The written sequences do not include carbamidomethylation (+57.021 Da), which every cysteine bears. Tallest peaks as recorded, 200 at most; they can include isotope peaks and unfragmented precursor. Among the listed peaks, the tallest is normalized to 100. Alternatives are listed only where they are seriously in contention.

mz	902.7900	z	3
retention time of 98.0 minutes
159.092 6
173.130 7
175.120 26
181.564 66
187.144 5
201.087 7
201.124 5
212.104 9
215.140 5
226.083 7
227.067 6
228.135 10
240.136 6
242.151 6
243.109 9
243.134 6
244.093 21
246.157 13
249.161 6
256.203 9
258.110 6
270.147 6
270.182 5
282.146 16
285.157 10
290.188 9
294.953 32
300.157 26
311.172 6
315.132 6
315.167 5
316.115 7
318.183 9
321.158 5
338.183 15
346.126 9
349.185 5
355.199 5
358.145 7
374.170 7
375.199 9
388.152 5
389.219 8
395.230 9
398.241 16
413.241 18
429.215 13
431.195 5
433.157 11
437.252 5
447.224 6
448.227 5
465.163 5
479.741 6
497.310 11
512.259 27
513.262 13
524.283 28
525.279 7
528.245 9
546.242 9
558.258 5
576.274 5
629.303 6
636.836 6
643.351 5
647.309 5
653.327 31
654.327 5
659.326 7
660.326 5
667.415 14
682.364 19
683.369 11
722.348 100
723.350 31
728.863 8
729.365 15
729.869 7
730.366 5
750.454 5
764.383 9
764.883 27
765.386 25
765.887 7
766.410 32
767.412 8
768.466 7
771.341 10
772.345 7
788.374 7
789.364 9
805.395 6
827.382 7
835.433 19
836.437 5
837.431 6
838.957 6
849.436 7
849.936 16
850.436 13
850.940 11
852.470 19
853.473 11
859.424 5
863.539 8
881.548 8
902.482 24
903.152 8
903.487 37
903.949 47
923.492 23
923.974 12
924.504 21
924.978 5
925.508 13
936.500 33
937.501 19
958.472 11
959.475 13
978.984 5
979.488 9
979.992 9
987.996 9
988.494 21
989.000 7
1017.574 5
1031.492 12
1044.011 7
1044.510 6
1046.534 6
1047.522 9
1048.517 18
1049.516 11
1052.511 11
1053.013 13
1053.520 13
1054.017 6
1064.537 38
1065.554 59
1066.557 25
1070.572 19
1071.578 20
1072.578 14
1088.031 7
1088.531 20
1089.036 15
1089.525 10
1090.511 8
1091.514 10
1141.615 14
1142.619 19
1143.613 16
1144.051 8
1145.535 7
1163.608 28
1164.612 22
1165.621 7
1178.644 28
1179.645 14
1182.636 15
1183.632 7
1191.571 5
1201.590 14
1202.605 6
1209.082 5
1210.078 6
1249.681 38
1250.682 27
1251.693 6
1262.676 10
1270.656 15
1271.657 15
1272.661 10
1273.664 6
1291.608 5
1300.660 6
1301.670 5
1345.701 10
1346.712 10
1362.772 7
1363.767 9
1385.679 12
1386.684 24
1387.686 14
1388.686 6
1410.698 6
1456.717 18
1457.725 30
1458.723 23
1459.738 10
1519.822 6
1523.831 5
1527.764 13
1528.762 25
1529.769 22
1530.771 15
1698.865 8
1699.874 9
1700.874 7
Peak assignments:
y6	722.348
y9	1064.537
y6 isotope	723.350
y10	1163.608
y1	175.120
y10 isotope	1164.612
b2	244.093
y7	835.433
b6	771.341
y11	1262.676
y9-NH3	1047.522
b9	1145.535
y10 2nd isotope	1165.621
b2-H2O	226.083
b6 isotope	772.345
y9-H2O	1046.534
b2-NH3	227.067
y3	349.185
y7 isotope	836.437
Candidate: DQPMEK[Acetyl]FNIEK[Acetyl]VVQTIPFESSR
Estimated probability: 40%
Precursor neutral mass: 2705.348 Da

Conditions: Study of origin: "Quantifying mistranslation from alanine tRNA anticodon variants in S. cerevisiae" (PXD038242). The sample analysed here came from Saccharomyces cerevisiae. The study measures how much alanine is wrongly incorporated into yeast proteins when cells express one of 57 alanine tRNAs with altered anticodons. Each strain carries a single-copy plasmid with one tRNA variant under doxycycline induction, and the proteome is analysed by LC-MS/MS to detect substitutions of the codon-specified amino acid by alanine. Conditions of this sample: material: cells; medium: medium lacking leucine and uracil. The digesting enzyme was trypsin. Mass spectrometer Orbitrap Eclipse, fragmentation HCD.